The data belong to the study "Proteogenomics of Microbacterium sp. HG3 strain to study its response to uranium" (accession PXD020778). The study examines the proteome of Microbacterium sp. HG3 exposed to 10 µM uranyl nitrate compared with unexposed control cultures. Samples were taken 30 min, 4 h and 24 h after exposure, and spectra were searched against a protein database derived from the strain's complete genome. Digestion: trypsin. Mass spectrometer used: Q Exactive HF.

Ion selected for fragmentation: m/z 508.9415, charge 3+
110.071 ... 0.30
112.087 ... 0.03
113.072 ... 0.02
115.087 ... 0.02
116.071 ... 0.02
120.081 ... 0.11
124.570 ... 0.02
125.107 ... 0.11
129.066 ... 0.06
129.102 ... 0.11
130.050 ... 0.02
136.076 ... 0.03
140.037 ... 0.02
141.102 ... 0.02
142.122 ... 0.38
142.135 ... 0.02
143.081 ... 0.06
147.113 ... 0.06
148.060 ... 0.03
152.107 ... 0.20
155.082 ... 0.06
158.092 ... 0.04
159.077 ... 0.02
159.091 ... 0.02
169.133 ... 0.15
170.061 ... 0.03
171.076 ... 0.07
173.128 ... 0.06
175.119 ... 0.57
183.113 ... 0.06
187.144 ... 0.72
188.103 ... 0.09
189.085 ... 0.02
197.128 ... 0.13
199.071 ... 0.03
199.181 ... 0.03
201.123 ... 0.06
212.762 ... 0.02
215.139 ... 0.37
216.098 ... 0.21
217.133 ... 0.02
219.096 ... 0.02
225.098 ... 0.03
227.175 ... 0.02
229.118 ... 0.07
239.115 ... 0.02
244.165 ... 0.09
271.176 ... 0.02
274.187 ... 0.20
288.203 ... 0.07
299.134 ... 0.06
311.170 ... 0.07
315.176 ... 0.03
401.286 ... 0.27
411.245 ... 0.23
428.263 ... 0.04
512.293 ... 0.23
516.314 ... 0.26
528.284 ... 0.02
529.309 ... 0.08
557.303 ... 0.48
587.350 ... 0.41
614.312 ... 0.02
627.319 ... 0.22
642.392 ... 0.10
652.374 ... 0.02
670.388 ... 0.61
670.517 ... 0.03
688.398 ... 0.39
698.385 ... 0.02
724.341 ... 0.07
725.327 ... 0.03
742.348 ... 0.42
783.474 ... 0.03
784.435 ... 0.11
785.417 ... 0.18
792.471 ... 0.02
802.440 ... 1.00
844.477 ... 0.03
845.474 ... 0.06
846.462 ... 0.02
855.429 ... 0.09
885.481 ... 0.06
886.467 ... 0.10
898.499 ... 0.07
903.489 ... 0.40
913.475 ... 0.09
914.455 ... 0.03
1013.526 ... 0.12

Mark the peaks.
* 670.388 = b6
* 175.119 = y1
* 557.303 = b5
* 742.348 = y6
* 110.071 = imm(H)
* 512.293 = y4
* 411.245 = y3
* 627.319 = y5
* 274.187 = y2
* 1013.526 = b9
* 642.392 = a6
* 855.429 = y7
* 529.309 = a5
* 724.341 = y6-H2O
* 898.499 = b8
* 158.092 = b3++
* 428.263 = b4
* 112.087 = imm(R-NH3)
* 783.474 = b7
* 725.327 = y6-NH3
* 315.176 = b3
* 652.374 = b6-H2O
* 159.077 = b2

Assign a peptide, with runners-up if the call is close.
GTRLELLDDTHVR
Confidence: high, 99%
Probable second peptide in the scan: LTNTADLIR/2 at m/z 508.79, with b2 215.139, y2 288.203, y3 401.286, y4 516.314, y5 587.350, y6 688.398, y7 802.440, y8 903.489